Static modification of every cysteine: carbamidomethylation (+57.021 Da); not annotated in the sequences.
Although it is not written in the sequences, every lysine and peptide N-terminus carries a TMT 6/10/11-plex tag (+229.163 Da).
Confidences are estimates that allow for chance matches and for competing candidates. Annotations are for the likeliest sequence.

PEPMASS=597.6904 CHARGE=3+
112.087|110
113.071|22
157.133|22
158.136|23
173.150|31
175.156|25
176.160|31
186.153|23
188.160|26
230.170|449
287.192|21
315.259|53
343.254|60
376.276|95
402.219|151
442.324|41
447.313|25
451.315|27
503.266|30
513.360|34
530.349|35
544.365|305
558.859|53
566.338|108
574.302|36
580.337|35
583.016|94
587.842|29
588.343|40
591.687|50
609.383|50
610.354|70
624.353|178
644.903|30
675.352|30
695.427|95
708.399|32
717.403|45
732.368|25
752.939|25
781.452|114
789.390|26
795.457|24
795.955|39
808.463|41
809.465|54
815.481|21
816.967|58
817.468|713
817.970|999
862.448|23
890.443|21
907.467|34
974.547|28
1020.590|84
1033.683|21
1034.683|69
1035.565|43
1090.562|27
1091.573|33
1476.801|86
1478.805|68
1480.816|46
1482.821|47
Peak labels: 376.276 -> y1, 447.313 -> y2, 544.365 -> y3, 451.315 -> y4++, 530.349 -> y6++, 558.859 -> y7++, 609.383 -> y8++, 644.903 -> y9++, 695.427 -> y10++, 752.939 -> y11++, 287.192 -> b1, 402.219 -> b2, 503.266 -> b3, 574.302 -> b4, 675.352 -> b5, 732.368 -> b6, 789.390 -> b7, 890.443 -> b8, 624.353 -> b9++, 708.399 -> b11++, 862.448 -> a8, 591.687 -> precursor-H2O+++, 230.170 -> whole tag
Candidate sequences: {"GDTATGGTKPAK": 0.99}
Modified residues: only the fixed ones
Precursor mass error: -0.7 ppm
Bonds covered: 11 of 11
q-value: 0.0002
Protein match: Elongation factor P (efp, Q54760)
Position in protein: 142-153
Organism: Synechococcus elongatus
Precursor neutral mass: 1790.049 Da

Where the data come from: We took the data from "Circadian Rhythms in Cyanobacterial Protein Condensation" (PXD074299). The biological material was derived from Synechococcus elongatus PCC 7942 = FACHB-805. Recorded for this sample: strain: PCC 7942; time: dusk; extract: insoluble pellet fraction. The proteins had been digested by trypsin. MS instrument: Orbitrap Fusion Lumos | fragmentation: HCD.